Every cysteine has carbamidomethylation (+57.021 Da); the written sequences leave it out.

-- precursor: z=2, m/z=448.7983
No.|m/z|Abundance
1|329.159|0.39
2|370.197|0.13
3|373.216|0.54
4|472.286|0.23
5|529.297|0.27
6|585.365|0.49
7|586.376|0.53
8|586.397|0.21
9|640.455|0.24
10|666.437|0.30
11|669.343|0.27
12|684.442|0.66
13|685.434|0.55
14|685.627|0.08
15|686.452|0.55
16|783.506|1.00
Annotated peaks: 373.22 y3, 472.29 y4, 585.37 y5, 684.44 y6, 783.51 y7, 666.44 y6-H2O
Candidates, best first: {"IVVLVPTR": "99%"}
Mods: none
Elemental formula: C42H77N11O10
Calculated mass: 895.5855 Da
Explained intensity: 50%
Bonds covered: 5 of 7
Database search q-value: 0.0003
Precursor neutral mass: 895.582 Da
Residues whose order the peaks leave open: P6-R8

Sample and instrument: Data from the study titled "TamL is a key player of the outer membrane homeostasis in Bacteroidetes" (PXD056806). Species: Flavobacterium johnsoniae. The sample: medium: CYE medium. Cleaved with trypsin. Run on timsTOF Pro.